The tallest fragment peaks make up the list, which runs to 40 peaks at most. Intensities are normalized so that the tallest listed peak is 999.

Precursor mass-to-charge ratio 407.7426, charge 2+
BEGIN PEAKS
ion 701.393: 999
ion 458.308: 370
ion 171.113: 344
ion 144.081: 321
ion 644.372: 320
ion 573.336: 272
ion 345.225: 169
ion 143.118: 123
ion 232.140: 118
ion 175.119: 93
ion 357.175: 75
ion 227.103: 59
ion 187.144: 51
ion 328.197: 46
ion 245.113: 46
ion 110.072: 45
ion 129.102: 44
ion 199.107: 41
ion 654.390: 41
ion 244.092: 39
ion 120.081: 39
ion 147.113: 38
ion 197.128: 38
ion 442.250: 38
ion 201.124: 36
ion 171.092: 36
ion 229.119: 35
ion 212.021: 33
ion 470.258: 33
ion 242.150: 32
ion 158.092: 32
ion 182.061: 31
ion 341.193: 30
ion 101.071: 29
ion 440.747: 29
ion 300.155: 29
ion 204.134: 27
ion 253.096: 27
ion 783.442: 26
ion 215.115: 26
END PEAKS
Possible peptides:
1. LGADLLGR | 95%
2. LGADILGR | 5%
Monoisotopic mass: 813.4709 Da
Explained intensity: 75%
Bond coverage: 7 of 7
Residues the ladder does not order: none
Peak identities (top candidate):
143.118 → a2
158.092 → y1-NH3
171.113 → b2
175.119 → y1
201.124 → int. DL-CO
215.115 → y2-NH3
229.119 → int. DL
232.140 → y2
242.150 → b3
244.092 → int. GAD
300.155 → int. ADL
328.197 → y3-NH3
345.225 → y3
357.175 → b4
458.308 → y4
470.258 → b5
573.336 → y5
644.372 → y6
701.393 → y7

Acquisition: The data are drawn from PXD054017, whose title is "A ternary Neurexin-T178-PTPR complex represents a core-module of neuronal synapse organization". Species in the dataset: Mus musculus and Rattus norvegicus. Sample conditions: genotype: T178B knockdown (shRNA); treatment: affinity purification with anti-PTPRS; method: Q Exactive HF-X, HCD top25. Protease: trypsin.